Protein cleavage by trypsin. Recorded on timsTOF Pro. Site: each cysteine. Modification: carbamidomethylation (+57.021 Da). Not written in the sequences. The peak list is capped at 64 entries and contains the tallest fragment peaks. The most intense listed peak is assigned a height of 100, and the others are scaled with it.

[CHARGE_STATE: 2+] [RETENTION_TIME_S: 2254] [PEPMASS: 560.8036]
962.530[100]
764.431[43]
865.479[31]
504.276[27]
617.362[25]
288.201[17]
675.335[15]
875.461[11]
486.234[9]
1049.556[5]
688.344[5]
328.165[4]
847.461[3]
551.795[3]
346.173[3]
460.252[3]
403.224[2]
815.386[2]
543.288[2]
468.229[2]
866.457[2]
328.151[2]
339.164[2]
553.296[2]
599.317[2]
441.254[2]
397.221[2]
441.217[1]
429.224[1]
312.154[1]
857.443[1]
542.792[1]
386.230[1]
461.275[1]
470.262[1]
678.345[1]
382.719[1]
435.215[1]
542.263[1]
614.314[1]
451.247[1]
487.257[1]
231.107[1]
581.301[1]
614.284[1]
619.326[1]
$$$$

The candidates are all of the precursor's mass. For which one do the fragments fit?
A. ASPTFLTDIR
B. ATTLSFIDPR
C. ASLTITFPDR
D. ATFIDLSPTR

The answer is ASPTFLTDIR, option A.

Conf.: 99%
Identified fragments:
y2	288.20
b4-H2O	339.16
y6++	382.72
y3	403.22
b5-H2O	486.23
y4-NH3	487.26
y4	504.28
p-H2O++	551.80
b6-H2O	599.32
y5	617.36
int(PTFLTD)	675.34
y6	764.43
b8-H2O	815.39
y7-H2O	847.46
y7	865.48
y8	962.53
y9	1049.56